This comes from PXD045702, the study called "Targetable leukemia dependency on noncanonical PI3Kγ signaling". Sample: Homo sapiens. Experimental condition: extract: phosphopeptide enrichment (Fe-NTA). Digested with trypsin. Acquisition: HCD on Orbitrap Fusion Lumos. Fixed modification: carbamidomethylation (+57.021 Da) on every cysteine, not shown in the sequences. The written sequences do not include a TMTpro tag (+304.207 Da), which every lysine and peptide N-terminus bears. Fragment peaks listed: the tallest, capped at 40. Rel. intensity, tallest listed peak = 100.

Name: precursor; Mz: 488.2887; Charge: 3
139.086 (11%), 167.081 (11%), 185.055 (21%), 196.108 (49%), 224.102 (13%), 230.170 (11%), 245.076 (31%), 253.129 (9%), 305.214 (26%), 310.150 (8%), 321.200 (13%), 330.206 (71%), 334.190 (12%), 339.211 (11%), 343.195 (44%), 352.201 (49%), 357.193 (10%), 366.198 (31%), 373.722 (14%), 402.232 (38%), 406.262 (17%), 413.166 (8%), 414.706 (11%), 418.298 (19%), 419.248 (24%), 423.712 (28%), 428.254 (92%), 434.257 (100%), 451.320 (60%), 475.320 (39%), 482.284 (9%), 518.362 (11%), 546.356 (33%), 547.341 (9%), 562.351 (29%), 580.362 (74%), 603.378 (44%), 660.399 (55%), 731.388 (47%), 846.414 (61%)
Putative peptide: LGAGGGS[Dehydrated]PEK
Estimated confidence: 0.85
PTMs: dehydration on S7; Molecular formula: C52[13C]14H109N13[15N]4O19; Mass error: +0.4 ppm; Share of listed intensity explained: 45%; Bonds covered: 9 of 9; Taxon: Homo sapiens; Measured neutral mass: 1461.844 Da
Fragment annotation:
451.320 → y1
580.362 → y2
339.211 → y3(2+)
373.722 → y4(2+)
402.232 → y5(2+)
418.298 → b1
475.320 → b2
546.356 → b3
603.378 → b4
660.399 → b5
562.351 → y2-H2O
330.206 → y3-H2O(2+)
518.362 → a3
482.284 → parent-H2O(3+)
139.086 → int S[Dehydrated]P-CO
167.081 → int S[Dehydrated]P
224.102 → int GS[Dehydrated]P
305.214 → cleaved tag